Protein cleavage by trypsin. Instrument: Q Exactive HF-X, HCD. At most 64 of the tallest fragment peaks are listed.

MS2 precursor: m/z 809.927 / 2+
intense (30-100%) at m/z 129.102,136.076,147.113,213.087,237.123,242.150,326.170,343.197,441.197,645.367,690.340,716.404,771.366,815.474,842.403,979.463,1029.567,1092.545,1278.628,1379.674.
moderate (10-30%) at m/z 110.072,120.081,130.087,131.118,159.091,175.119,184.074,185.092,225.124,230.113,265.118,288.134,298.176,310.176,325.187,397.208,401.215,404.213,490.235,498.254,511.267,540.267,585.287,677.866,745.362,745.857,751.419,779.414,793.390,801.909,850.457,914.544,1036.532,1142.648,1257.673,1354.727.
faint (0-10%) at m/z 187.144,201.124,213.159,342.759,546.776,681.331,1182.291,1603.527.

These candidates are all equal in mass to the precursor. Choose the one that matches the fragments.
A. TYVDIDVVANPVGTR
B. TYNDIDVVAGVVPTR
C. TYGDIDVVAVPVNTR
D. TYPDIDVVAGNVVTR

D

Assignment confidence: confident
Assignments: 175.119 = y1 | 645.367 = y6 | 716.404 = y7 | 815.474 = y8 | 914.544 = y9 | 1029.567 = y10 | 1142.648 = y11 | 1257.673 = y12 | 1354.727 = y13 | 677.866 = y13^2+ | 265.118 = b2 | 237.123 = a2 | 326.170 = internal PDI | 441.197 = internal PDID | 540.267 = internal PDIDV | 136.076 = Imm-Y